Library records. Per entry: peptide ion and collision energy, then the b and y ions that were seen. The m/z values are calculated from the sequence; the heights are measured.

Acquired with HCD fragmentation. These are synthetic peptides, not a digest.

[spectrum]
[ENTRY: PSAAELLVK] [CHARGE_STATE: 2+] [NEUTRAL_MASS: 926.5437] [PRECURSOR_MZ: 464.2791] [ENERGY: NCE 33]
m/z	Relative	ion
147.113	46	y1+
185.092	31	b2+
246.181	21	y2+
256.129	11	b3+
327.166	7	b4+
359.265	10	y3+
456.209	17	b5+
472.349	11	y4+
569.293	23	b6+
601.392	9	y5+
672.429	16	y6+
682.377	10	b7+
743.466	44	y7+
781.445	2	b8+
830.498	100	y8+

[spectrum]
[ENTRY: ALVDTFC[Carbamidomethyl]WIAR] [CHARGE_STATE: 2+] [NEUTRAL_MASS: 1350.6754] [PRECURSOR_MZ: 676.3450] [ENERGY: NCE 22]
m/z	Relative	ion
175.119	10	y1+
185.128	65	b2+
246.156	22	y2+
284.197	28	b3+
359.240	12	y3+
399.224	13	b4+
426.713	1	y6++
477.237	6	y7++
500.271	15	b5+
534.750	2	y8++
545.319	16	y4+
584.284	66	y9++
640.826	7	y10++
647.340	8	b6+
705.350	36	y5+
807.371	4	b7+
852.419	41	y6+
953.466	33	y7+
993.450	5	b8+
1068.493	100	y8+
1106.534	7	b9+
1167.562	51	y9+
1177.571	3	b10+

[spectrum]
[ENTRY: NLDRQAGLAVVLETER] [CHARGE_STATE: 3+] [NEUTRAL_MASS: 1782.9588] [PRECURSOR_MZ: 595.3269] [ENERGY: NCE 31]
m/z	Relative	ion
175.119	12	y1+
228.134	3	b2+
324.172	2	y5++
349.683	2	b6++
378.193	6	b7++
405.209	18	y3+
434.735	18	b8++
470.254	19	b9++
519.788	3	b10++
534.252	46	y4+
647.336	100	y5+
690.386	3	b13++
698.358	3	b6+
721.410	2	y13++
746.404	85	y6+
755.379	34	b7+
778.923	12	y14++
805.431	7	b15++
845.473	37	y7+
868.464	28	b8+
916.510	22	y8+
939.501	65	b9+
1038.569	24	b10+
1137.637	7	b11+

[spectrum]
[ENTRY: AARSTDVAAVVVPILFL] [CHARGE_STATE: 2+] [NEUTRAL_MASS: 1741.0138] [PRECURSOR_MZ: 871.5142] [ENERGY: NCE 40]
m/z	Relative	ion
132.102	7	y1+
279.170	36	y2+
386.701	23	b8++
422.220	34	b9++
471.754	31	b10++
521.288	8	b11++
602.289	46	b6+
701.358	13	b7+
772.395	26	b8+
843.432	100	b9+
942.500	79	b10+
1041.569	77	b11+
1140.637	48	b12+